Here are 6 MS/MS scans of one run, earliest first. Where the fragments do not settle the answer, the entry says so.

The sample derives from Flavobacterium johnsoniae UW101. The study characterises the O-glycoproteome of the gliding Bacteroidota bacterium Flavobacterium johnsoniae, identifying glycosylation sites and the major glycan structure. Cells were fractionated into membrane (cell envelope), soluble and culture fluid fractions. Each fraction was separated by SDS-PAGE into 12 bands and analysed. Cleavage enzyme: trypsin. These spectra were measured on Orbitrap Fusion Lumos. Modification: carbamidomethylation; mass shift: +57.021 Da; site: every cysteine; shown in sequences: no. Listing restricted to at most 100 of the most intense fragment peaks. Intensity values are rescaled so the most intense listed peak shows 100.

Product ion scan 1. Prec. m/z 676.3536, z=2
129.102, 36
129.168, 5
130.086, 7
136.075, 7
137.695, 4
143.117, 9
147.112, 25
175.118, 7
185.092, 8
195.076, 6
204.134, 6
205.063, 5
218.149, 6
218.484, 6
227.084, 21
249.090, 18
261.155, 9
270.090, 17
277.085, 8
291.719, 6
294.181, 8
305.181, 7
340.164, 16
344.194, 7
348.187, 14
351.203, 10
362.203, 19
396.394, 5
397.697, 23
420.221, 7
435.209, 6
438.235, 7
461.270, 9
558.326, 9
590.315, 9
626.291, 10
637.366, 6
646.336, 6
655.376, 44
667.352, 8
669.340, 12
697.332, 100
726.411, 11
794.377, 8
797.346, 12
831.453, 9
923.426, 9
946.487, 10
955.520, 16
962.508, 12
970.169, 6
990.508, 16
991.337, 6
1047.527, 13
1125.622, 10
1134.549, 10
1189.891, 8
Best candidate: none found

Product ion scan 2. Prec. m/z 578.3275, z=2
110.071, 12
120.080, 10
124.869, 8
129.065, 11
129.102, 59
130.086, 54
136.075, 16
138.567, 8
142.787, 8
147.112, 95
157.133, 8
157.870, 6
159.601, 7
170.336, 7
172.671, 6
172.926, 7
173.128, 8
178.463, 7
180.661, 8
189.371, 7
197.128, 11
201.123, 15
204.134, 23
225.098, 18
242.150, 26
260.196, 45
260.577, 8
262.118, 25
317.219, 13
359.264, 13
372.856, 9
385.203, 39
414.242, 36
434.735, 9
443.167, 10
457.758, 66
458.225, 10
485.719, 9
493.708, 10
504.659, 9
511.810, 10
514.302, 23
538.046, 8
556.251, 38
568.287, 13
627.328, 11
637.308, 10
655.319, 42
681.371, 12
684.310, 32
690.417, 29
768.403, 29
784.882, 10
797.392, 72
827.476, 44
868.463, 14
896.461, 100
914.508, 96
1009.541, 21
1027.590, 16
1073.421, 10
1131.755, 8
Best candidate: GALSHW(diox)IVIK
Certainty: fairly confident
What each peak is:
896.461  b8
914.508  y7
147.112  y1
797.392  b7
457.758  y7 2+
129.102  y1-H2O
130.086  y1-NH3
260.196  y2
827.476  y6
556.251  int LSHW(diox)
414.242  y6 2+
684.310  b6
690.417  y5
242.150  b3
514.302  y8 2+
1009.541  b9
225.098  int SH
1027.590  y8
201.123  int LS
868.463  a8
359.264  y3
568.287  int HW(diox)IV
110.071  immonium H
129.065  b2
443.167  int SHW(diox)
173.128  int LS-CO

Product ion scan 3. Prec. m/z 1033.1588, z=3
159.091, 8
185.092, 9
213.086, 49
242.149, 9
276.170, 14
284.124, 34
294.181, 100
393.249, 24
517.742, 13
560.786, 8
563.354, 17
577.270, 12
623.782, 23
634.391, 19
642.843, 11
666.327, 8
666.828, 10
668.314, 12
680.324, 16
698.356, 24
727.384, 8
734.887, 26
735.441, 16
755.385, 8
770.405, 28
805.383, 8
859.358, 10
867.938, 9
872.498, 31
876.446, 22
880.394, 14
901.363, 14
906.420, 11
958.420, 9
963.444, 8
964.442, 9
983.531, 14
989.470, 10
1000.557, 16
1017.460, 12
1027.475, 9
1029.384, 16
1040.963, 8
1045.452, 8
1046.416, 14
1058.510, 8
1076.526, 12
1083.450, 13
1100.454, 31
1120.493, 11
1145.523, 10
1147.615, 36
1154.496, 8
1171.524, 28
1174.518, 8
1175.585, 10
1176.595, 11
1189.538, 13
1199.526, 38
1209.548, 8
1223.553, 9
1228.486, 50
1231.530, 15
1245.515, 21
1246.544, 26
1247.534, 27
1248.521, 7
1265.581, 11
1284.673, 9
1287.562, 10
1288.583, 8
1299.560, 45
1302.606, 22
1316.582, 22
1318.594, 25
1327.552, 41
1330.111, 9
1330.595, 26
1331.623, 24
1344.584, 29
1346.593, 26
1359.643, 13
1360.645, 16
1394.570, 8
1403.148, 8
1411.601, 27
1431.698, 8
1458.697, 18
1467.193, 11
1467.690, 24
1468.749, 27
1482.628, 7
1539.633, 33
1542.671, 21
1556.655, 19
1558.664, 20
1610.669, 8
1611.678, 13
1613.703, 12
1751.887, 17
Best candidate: no reliable match

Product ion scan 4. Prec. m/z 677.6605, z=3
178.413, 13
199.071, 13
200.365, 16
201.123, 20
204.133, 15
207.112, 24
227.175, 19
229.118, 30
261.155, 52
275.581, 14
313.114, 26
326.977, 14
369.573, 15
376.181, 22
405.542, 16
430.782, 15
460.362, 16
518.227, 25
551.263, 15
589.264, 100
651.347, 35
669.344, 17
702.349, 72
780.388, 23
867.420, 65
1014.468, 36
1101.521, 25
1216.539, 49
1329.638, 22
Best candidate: M(ox)E(me)NLALIDSFSEFKDNK
Certainty: fairly confident
What each peak is:
589.264  b5
702.349  b6
867.420  y7
261.155  y2
1216.539  y10
651.347  y5
229.118  int ID
1101.521  y9
518.227  b4
780.388  y6
1329.638  y11
376.181  y3
201.123  int ID-CO
227.175  int LI
551.263  y9 2+

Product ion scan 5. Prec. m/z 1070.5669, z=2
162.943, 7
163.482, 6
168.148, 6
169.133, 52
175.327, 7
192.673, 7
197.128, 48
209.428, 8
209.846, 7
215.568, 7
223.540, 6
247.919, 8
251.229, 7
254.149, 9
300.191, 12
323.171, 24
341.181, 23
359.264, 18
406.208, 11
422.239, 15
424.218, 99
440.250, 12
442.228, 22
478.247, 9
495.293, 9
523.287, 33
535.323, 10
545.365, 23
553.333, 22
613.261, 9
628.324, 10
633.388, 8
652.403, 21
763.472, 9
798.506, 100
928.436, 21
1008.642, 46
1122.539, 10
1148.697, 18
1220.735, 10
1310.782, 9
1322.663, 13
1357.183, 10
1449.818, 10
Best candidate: (+26)-AVSGTVSDNAGM(ox)PLPGVSVLVK
Certainty: tentative
What each peak is:
798.506  y8
424.218  b5-H2O
169.133  a2
197.128  b2
1008.642  y10
523.287  b6-H2O
323.171  b4-H2O
341.181  b4
545.365  y5
553.333  int PGVSVL
442.228  b5
928.436  b10
359.264  y3
1148.697  y12-CH4SO
300.191  int SVL
440.250  int PGVSV
628.324  b7
254.149  int PGV

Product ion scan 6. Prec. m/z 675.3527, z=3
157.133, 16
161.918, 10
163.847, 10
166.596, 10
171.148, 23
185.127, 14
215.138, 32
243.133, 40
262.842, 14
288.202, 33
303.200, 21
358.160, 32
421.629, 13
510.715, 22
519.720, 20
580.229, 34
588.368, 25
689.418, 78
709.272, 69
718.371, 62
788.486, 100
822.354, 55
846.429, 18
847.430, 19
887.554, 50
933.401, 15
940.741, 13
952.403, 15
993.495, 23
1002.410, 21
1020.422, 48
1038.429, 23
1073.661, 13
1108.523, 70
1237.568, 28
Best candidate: LAGDAQELESVVVTTALGVK with an aluminium ion in place of three protons (+23.958 Da); the site is not settled
Certainty: fairly confident
What each peak is:
788.486  y8
689.418  y7
709.272  b7
822.354  b8
887.554  y9
1020.422  b10-H2O
243.133  int EL
580.229  b6
215.138  int EL-CO
588.368  y6
1038.429  b10
303.200  y3
157.133  a2
185.127  b2
1073.661  y11